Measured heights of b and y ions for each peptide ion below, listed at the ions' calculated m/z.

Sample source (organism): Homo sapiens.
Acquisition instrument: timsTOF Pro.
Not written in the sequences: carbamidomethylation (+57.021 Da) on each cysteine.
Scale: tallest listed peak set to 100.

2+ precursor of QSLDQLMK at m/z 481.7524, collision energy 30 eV
329.182	77	b3
391.237	73	y3
519.296	65	y4
634.323	87	y5
834.439	100	y7

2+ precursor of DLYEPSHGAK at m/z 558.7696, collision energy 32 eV
229.118	100	b2
392.182	30	b3
412.230	31	y4
499.262	79	y5
521.224	41	b4
596.315	92	y6
725.358	29	y7
888.421	100	y8

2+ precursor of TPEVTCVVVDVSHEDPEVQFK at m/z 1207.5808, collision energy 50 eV
294.181	29	y2
521.308	71	y4
688.297	17	b6
747.404	100	y6
787.365	85	b7
886.434	65	b8
985.502	5	b9
991.473	41	y8
1100.529	14	b10
1128.532	46	y9
1215.564	38	y10
1314.632	27	y11
1423.689	11	b13
1429.659	44	y12
1528.728	43	y13
1667.758	12	b15